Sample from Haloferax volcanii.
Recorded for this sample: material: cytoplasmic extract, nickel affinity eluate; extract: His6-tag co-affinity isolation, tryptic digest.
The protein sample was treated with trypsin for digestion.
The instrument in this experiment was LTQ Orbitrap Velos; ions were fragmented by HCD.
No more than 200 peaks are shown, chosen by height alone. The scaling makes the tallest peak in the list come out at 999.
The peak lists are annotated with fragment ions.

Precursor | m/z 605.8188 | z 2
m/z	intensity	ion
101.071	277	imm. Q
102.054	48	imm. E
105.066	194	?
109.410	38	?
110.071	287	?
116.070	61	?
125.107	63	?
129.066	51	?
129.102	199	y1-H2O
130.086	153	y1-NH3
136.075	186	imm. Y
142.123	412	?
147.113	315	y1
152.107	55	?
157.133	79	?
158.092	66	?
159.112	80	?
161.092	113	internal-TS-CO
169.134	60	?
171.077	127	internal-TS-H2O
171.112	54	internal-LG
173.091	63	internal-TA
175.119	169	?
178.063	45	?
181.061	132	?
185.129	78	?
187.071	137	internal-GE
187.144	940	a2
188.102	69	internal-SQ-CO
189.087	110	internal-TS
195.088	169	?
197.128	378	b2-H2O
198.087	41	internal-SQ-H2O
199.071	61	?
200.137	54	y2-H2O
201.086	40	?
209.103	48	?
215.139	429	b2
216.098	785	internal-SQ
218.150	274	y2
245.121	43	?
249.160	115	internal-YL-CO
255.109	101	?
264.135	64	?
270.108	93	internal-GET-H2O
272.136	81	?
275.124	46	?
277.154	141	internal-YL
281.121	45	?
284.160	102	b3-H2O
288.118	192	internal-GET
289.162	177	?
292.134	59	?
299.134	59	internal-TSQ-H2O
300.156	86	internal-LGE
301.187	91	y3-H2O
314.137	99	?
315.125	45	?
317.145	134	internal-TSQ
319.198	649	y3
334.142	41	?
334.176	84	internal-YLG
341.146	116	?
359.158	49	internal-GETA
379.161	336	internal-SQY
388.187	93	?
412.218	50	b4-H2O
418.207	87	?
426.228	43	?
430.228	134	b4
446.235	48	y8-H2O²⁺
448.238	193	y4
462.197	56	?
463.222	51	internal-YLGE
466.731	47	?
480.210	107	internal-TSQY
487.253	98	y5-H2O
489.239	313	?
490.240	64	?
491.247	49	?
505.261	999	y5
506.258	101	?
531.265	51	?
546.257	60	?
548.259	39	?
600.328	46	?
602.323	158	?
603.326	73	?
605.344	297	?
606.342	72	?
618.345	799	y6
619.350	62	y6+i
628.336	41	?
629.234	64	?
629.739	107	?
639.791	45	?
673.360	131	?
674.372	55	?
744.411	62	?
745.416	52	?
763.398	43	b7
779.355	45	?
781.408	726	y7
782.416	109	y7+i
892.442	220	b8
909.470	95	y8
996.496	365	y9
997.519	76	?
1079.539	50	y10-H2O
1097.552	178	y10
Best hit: ITSQYLGETAK, confident
PTMs: none | Formula: C53H87N13O19 | Theoretical neutral mass: 1209.6241 Da | Error: -0.9 ppm | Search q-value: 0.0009 | Neutral mass: 1209.623 Da | Order taken from the database: none